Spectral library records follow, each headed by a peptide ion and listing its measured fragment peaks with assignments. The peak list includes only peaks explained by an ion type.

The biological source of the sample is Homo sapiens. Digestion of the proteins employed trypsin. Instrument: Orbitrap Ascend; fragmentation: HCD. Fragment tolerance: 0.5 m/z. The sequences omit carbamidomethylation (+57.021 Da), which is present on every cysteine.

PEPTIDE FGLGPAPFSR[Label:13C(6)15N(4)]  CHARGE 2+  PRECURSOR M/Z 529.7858
185.1	7	y1
205.1	16	b2
318.2	7	b3
342.8	11	y6^2
371.1	10	y7^2
375.2	5	b4
419.2	5	y3
444.3	7	a5
516.3	51	y4
520.8	8	prec-18^2
525.3	6	b6-18
587.3	15	y5
684.5	68	y6
723.4	7	y7-18
741.4	100	y7
854.6	10	y8
911.5	23	y9
Posterior probability: 99%